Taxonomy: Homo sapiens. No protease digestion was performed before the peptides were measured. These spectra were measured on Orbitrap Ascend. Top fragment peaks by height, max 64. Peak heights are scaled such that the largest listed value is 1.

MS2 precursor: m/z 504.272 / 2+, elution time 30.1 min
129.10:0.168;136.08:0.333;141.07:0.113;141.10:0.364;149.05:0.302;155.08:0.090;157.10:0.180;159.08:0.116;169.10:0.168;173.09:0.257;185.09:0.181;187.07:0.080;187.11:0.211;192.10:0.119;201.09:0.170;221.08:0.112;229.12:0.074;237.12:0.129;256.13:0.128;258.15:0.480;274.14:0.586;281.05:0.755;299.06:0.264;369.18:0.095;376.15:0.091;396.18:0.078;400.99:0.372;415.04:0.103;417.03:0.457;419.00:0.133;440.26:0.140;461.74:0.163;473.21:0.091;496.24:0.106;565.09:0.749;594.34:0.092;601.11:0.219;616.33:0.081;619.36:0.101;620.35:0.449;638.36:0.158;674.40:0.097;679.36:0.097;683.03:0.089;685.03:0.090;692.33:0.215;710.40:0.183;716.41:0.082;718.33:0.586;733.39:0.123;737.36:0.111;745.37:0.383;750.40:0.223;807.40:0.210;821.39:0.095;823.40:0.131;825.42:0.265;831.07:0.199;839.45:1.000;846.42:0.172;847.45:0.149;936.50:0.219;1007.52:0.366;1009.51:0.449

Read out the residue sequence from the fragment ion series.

In neutral form, the 2+ precursor at m/z 504.272 has a mass of 1006.529 Da.

y ions: C-terminus first, starting mass water plus a proton (19.018):
y ion 258.15: +239.13 = an open gap
y ion 839.45: +581.30 = an open gap
y ion 936.50: +97.05 = P
Final y -> MH+: 71.04 = A

b series | from N-terminus | start H+ (1.007):
b2 169.10: +168.09 = a gap that could be A + P
b ion 619.36: +450.26 = an open gap
b ion 750.40: +131.04 = M
b ion 847.45: +97.05 = P
Whole peptide (MH+, less water) minus the last b ion: 142.08 = maybe A + A

So far the sequence reads AP[gap 450.26]MP[gap 142.08], with masses in place of the unread parts.

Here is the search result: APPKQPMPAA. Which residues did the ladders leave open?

The gap of 450.26 is PKQP, calculated 450.259.
The gap of 142.08 is AA, calculated 142.074.
The peptide's calculated mass is 1006.527 Da.

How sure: 99%
Peaks accounted for:
141.10  a_2
169.10  b_2
258.15  y_3
619.36  b_6
750.40  b_7
839.45  y_8
847.45  b_8
936.50  y_9